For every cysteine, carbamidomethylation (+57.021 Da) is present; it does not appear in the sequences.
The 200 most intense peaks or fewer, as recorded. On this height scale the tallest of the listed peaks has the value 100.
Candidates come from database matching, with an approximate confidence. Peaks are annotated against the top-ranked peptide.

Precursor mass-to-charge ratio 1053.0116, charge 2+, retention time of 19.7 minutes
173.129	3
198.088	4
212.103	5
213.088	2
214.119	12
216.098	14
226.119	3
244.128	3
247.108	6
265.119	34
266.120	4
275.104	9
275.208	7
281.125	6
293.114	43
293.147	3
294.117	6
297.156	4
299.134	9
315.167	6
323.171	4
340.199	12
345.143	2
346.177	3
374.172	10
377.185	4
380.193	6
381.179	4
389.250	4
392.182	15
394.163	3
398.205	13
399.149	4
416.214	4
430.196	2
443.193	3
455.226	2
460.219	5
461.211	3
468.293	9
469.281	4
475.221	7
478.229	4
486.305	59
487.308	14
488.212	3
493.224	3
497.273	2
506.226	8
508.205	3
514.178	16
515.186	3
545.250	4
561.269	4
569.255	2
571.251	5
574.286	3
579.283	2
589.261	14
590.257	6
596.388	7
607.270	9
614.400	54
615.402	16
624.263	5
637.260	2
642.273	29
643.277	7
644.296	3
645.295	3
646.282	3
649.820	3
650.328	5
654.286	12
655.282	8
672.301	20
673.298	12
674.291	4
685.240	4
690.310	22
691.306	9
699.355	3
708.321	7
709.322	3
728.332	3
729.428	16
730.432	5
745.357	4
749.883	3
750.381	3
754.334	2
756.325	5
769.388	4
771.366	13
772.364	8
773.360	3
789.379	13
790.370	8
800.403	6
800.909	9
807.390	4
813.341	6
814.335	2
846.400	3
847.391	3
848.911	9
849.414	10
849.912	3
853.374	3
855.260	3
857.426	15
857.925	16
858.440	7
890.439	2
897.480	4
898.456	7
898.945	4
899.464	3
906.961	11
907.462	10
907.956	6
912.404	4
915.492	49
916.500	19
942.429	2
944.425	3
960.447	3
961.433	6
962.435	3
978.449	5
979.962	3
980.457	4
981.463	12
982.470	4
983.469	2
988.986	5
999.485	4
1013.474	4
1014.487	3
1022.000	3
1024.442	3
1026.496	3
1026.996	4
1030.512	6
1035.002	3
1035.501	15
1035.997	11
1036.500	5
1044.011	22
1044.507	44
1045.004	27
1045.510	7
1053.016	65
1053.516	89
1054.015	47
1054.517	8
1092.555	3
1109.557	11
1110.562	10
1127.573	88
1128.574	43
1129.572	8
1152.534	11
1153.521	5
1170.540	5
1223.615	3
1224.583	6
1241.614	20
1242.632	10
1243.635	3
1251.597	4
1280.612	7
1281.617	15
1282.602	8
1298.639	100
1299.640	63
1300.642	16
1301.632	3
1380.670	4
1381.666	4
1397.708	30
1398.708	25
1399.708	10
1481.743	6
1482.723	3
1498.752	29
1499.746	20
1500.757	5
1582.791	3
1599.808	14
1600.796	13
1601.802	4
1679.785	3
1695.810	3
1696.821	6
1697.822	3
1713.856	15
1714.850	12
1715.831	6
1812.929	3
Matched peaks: y2 +KK (275.208), y3 +N (389.250), y4 +P (486.305), y5 +K (614.400), y6 +D (729.428), y8 +GE (915.492), y9 +D (1030.512), y10 +P (1127.573), y11 +N (1241.614), y12 +G (1298.639), y12++ (649.820), y13 +V (1397.708), y13++ (699.355), y14 +T (1498.752), y14++ (749.883), y15 +T (1599.808), y15++ (800.403), y16 +N (1713.856), y16++ (857.426), y17++ +V (906.961), b2 +EY (293.114), b3 +V (392.182), b4 +N (506.226), b5 +T (607.270), b6 +T (708.321), b7 +V (807.390), b9 +GN (978.449), b18++ (979.962), y4-H2O (468.293), y4-NH3 (469.281), y8-H2O (897.480), y10-H2O (1109.557), y11-H2O (1223.615), y11-NH3 (1224.583), y12-NH3 (1281.617), y13-NH3 (1380.670), y16-NH3 (1696.821), y16-NH3++ (848.911), b2-H2O (275.104), b3-H2O (374.172), b4-H2O (488.212), b5-H2O (589.261), b6-H2O (690.310), b7-H2O (789.379), b7-NH3 (790.370), b8-H2O (846.400), b8-NH3 (847.391), b9-H2O (960.447), b9-NH3 (961.433), a2 (265.119), a4 (478.229), a5 (579.283), p-H2O++ (1044.011), p-NH3++ (1044.507), p++ (1053.016), internal NT-H2O (198.088), internal NP (212.103), internal PD (213.088), internal VN (214.119), internal NT (216.098), internal DK (244.128), internal VNT-H2O (297.156), internal VNT (315.167), internal KPN (340.199), internal YVN (377.185), internal PDGE (399.149), internal VNTT (416.214), internal GEDK (430.196), internal DKPN (455.226), internal PDGED (514.178), internal PDGEDK (642.273), a2 isotope (266.120), b2 isotope (294.117), y4 isotope (487.308), internal PDGED isotope (515.186), y5 isotope (615.402), internal PDGEDK isotope (643.277), y12++ isotope (650.328), b6 isotope (709.322), y6 isotope (730.432), y14++ isotope (750.381), y15++ isotope (800.909), y16-NH3++ isotope (849.414), y16-NH3++ 2nd isotope (849.912), y16++ isotope (857.925), y17++ isotope (907.462), y17++ 2nd isotope (907.956), y8 isotope (916.500), b9-NH3 isotope (962.435), b18++ isotope (980.457), p-NH3++ isotope (1045.004), p-NH3++ 2nd isotope (1045.510), p++ isotope (1053.516), p++ 2nd isotope (1054.015), p++ 3rd isotope (1054.517), y10-H2O isotope (1110.562), y10 isotope (1128.574), y10 2nd isotope (1129.572), y12 isotope (1299.640), y12 2nd isotope (1300.642), y13-NH3 isotope (1381.666), y13 isotope (1398.708), y13 2nd isotope (1399.708), y14 isotope (1499.746), y14 2nd isotope (1500.757), y16-NH3 isotope (1697.822), y16 isotope (1714.850)
Leading candidate: EYVNTTVGNPDGEDKPNKK
Estimated confidence: 99%
Close rivals: -
PTMs: none
Calculated monoisotopic mass: 2104.0073 Da
Mass error: +0.7 ppm
Protein match: Fructose-bisphosphate aldolase (FUG_LOCUS55383, A0A2H3FZY5)
Species: Gibberella zeae
Residues whose order the peaks leave open: E1-Y2, G12-E13

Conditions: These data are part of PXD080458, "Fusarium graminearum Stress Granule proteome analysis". The sample derives from Fusarium graminearum. Experimental condition: extract: stress granule-enriched fraction. Protein digestion was performed with trypsin. What were the spectra measured on? Q Exactive.